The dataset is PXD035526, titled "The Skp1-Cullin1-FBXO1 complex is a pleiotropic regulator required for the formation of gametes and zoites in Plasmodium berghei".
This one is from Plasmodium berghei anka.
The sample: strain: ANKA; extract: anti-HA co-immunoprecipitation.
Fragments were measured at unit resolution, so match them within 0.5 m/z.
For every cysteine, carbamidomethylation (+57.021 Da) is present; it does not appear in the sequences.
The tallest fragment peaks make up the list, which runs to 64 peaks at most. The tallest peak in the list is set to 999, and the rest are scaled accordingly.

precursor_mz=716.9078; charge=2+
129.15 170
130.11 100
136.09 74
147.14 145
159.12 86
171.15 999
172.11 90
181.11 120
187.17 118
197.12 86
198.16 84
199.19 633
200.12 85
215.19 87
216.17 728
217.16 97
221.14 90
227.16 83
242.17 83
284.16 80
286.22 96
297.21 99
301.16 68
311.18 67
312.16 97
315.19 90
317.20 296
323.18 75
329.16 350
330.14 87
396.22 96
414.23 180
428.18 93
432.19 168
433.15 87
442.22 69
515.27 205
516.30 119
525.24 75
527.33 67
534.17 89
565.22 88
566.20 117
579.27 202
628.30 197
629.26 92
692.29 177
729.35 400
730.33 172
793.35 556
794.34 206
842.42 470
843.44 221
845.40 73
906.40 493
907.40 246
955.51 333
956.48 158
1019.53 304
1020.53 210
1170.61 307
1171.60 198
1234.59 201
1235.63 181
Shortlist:
1) VVSQLLTLM(ox)DGIK	99%
Chemical formula: C63H113N15O20S | Calculated mass: 1431.8007 Da | Precursor error: +0.2 ppm | Share of listed intensity explained: 48%
Peaks accounted for:
129.15: y1-H2O
147.14: y1
171.15: a2
181.11: b2-H2O
199.19: b2
242.17: y2-H2O
286.22: b3
317.20: y3
396.22: b4-H2O
414.23: b4
432.19: y4
527.33: b5
579.27: y5
692.29: y6
793.35: y7
794.34: y7+i
906.40: y8
907.40: y8+i
1019.53: y9
1020.53: y9+i
1234.59: y11
1235.63: y11+i